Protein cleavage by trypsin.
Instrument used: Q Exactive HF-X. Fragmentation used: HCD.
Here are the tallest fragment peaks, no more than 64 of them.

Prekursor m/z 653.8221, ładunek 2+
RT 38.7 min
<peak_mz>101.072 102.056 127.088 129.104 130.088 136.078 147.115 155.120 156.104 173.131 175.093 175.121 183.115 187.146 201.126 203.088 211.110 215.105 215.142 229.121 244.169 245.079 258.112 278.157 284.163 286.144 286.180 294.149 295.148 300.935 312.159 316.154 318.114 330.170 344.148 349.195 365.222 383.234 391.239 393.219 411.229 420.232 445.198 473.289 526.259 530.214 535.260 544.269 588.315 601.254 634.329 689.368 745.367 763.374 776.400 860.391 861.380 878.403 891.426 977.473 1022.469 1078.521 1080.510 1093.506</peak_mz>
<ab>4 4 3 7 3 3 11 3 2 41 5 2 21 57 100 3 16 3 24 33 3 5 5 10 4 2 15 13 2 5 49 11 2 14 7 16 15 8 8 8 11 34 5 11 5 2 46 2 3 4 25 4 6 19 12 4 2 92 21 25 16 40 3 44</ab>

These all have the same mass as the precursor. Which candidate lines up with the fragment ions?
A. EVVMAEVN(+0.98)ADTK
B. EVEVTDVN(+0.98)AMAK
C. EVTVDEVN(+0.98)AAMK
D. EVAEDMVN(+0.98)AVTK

Chosen: C (EVTVDEVN(+0.98)AAMK).

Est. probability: 0.99
Fragment ions: 201.126 a2 | 878.403 y8 | 312.159 b3-18 | 535.260 y5 | 1078.521 y10 | 420.232 y4 | 229.121 b2 | 634.329 y6 | 977.473 y9 | 763.374 y7 | 349.195 y3 | 211.110 b2-18 | 330.170 b3 | 316.154 internal-TVD | 411.229 b4-18 | 147.115 y1 | 278.157 y2 | 344.148 internal-VDE | 129.104 y1-18 | 745.367 y7-18 | 175.093 internal-AM-28 | 245.079 internal-DE | 445.198 internal-TVDE | 526.259 b5-18 | 258.112 internal-N(+0.98)AA | 102.056 a1 | 860.391 y8-18 | 130.088 y1-17 | 215.105 internal-VD | 203.088 internal-AM | 861.380 y8-17 | 544.269 b5 | 286.144 internal-VN(+0.98)A